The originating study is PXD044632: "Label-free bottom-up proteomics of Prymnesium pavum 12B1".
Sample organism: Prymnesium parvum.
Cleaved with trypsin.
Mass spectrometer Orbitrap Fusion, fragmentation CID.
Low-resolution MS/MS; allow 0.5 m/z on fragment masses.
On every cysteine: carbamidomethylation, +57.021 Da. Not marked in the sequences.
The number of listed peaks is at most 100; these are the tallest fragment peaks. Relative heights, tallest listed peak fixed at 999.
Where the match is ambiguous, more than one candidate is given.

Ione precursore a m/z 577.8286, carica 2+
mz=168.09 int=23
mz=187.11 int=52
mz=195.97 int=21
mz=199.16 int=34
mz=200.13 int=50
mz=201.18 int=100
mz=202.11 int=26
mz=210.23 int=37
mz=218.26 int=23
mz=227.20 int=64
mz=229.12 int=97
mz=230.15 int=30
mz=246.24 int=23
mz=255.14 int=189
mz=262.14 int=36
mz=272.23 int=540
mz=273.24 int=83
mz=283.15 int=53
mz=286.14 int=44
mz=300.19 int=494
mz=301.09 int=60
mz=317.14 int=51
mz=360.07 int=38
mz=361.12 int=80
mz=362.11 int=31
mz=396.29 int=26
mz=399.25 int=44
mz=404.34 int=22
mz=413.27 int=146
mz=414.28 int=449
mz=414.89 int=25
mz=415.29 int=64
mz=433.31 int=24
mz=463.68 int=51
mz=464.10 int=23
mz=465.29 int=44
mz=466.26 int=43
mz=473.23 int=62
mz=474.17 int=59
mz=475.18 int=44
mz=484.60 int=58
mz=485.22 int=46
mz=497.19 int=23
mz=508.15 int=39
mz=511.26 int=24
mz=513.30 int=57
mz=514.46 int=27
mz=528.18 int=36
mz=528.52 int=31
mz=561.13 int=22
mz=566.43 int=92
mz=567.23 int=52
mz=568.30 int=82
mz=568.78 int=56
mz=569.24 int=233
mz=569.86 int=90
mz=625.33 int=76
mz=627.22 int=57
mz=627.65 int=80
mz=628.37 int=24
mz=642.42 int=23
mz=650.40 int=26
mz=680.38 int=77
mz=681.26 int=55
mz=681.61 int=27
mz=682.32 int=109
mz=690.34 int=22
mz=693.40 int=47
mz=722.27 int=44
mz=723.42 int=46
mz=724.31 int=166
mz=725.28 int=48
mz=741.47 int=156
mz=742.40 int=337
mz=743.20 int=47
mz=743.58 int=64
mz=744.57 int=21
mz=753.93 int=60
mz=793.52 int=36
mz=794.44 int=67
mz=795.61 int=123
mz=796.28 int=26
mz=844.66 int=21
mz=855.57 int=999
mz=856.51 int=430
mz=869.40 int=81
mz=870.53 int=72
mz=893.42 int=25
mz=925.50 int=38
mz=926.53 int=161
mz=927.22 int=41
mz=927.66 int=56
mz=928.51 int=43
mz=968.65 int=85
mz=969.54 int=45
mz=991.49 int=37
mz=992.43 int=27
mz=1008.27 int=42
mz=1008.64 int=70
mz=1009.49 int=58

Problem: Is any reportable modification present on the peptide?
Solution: No.

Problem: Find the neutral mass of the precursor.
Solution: The expression (m/z − 1.00728) × 2 evaluates to 1153.643 Da.

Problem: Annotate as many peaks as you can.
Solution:
y2-NH3	229.12
y2	246.24
a2	272.23
b2	300.19
b3	413.27
y4	414.28
y5	513.30
b5-NH3	625.33
b5	642.42
b6-H2O	723.42
b6-NH3	724.31
b6-NH3 isotope	725.28
b6	741.47
y7	742.40
y7 isotope	743.20
y8	855.57
y8 isotope	856.51
y9	968.65
y9 isotope	969.54
b9	1008.64

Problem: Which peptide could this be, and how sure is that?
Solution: WLLDNVPAVK
Conf.: 99%

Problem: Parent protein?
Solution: glycerol kinase (AB1Y20_011420, A0AB34IQ28), residues 167 to 176.

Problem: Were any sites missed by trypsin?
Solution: Zero.